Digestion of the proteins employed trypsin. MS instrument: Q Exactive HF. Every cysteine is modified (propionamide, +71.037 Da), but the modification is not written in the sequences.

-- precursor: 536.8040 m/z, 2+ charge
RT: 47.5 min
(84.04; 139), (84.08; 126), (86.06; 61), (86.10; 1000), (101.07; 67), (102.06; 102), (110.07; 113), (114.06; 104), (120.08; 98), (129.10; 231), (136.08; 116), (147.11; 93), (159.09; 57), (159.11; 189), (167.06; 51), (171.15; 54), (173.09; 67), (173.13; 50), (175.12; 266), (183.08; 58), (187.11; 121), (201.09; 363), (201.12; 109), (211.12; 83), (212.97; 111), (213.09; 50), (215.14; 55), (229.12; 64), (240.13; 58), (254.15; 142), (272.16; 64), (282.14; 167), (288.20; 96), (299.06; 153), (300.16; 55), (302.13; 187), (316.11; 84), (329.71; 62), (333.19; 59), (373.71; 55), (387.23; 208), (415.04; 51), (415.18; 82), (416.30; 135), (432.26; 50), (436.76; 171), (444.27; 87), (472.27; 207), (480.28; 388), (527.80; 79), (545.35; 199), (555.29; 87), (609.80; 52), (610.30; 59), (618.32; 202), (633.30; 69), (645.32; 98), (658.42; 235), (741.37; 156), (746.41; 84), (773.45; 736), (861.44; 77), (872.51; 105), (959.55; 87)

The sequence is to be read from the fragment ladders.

The precursor at m/z 536.8040 with charge 2+ has a neutral mass of 1071.593 Da.

In the y series, reading runs from the C-terminus and begins at water plus a proton (19.018):
y1 175.12: +156.10 = R
y2 288.20: +113.08 = L/I
y3 416.30: +128.10 = K
y4 545.35: +129.05 = E
y5 658.42: +113.07 = L/I
y6 773.45: +115.03 = D
y7 872.51: +99.06 = V
y8 959.55: +87.04 = S
Remaining mass between the last y ion and MH+: 113.05 = A with the terminal +42.01

The b series goes from the N-terminus, and its starting value is a proton (1.007):
b1 114.06: +113.05 = A with the terminal +42.01
b2 201.09: +87.03 = S
b3 300.16: +99.07 = V
b4 415.18: +115.02 = D

So the match is [+42.0106]-ASVDLEKLR, and its mass works out to 1071.592 Da. The mass differences alone cannot distinguish L from I.

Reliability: confident, 99%
Assignments: 84.04 (imm E-H2O); 84.08 (imm K-NH3); 86.06 (a_1); 86.10 (imm L/I); 102.06 (imm E); 114.06 (b_1); 159.11 (int SV-CO); 173.09 (a_2); 175.12 (y_1); 183.08 (b_2-H2O); 187.11 (int SV); 201.09 (b_2); 201.12 (int DL-CO); 229.12 (int DL); 272.16 (a_3); 282.14 (b_3-H2O); 288.20 (y_2); 300.16 (b_3); 302.13 (int SVD); 329.71 (y_5 2+); 387.23 (y_6 2+); 415.18 (b_4); 416.30 (y_3); 436.76 (y_7 2+); 480.28 (y_8 2+); 527.80 (p-H2O 2+); 545.35 (y_4); 658.42 (y_5); 773.45 (y_6); 872.51 (y_7); 959.55 (y_8)
Likely also present: ARPFPDGLAEDIDKGEVSAR (4+, m/z 536.52): 333.19 (y_3); 432.26 (y_4); 472.27 (b_4); 618.32 (y_6); 741.37 (b_7); 746.41 (y_7); 861.44 (y_8)